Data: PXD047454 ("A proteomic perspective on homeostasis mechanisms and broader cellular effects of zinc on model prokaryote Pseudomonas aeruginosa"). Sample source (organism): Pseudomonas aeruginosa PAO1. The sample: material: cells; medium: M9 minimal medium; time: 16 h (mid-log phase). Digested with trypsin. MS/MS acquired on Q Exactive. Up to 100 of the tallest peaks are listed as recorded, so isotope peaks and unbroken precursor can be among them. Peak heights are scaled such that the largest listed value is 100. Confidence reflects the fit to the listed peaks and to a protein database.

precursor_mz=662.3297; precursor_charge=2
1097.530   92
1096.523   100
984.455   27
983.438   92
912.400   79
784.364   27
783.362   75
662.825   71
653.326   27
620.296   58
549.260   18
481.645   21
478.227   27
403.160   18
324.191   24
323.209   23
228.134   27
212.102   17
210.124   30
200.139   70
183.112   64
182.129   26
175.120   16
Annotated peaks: 175.120 y1+ +R, 478.227 y4+ +SES, 549.260 y5+ +A, 620.296 y6+ +A, 783.362 y7+ +Y, 912.400 y8+ +E, 983.438 y9+ +A, 1096.523 y10+ +L, 228.134 b2+ +QV, 210.124 b2-H2O+, 323.209 b3-H2O+, 324.191 b3-NH3+, 200.139 a2+, 653.326 precursor-H2O++, 784.364 y7+ isotope, 1097.530 y10+ isotope
Candidate: QVLAEYAASESR
Posterior probability: 0.99
Competing matches: nothing close
Theoretical neutral mass: 1322.6466 Da
Error: -1.4 ppm
Source protein: Na(+)/H(+) antiporter NhaB (nhaB, Q9I2S5)
Taxon: Pseudomonas aeruginosa
Precursor neutral mass: 1322.645 Da